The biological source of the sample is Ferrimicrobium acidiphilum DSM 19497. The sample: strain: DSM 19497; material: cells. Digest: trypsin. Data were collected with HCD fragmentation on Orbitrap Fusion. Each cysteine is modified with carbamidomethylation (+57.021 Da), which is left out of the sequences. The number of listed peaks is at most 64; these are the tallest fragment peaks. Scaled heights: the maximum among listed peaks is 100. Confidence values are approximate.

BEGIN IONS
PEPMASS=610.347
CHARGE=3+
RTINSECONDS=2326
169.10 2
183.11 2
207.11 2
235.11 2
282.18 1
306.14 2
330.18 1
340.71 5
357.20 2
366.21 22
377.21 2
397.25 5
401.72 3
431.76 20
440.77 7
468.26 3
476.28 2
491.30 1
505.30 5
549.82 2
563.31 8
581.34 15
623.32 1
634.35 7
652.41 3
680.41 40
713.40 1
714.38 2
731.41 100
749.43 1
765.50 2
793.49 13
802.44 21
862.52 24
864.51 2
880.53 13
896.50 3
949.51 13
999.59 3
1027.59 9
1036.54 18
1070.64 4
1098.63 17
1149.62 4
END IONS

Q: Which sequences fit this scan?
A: RVPDLVISFAPASVTTR
P(correct): 99%

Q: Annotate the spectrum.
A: internal-AP = 169.10, internal-SF-CO = 207.11, internal-SF = 235.11, internal-SFA = 306.14, b(6)++ = 340.71, y(7)-H2O++ = 357.20, y(7)++ = 366.21, y(3) = 377.21, b(7)++ = 397.25, y(8)++ = 401.72, b(8)-H2O++ = 431.76, b(8)++ = 440.77, b(4) = 468.26, y(4) = 476.28, b(9)-H2O++ = 505.30, b(10)++ = 549.82, y(5) = 563.31, b(5) = 581.34, y(6) = 634.35, a(6) = 652.41, b(6) = 680.41, y(7)-H2O = 713.40, y(7)-NH3 = 714.38, y(7) = 731.41, a(7) = 765.50, b(7) = 793.49, y(8) = 802.44, b(8)-H2O = 862.52, b(8) = 880.53, y(9) = 949.51, b(9) = 1027.59, y(10) = 1036.54, a(10) = 1070.64, b(10) = 1098.63, y(11) = 1149.62

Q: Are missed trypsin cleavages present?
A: 1, after R1.

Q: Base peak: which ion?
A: m/z 731.41 is identified as y(7), representing the last 7 residues (PASVTTR), charge 1+.

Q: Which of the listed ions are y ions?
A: y3, y4, y5, y6, y7, y8, y9, y10 and y11.

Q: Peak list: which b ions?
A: b4, b5, b6, b7, b8, b9 and b10.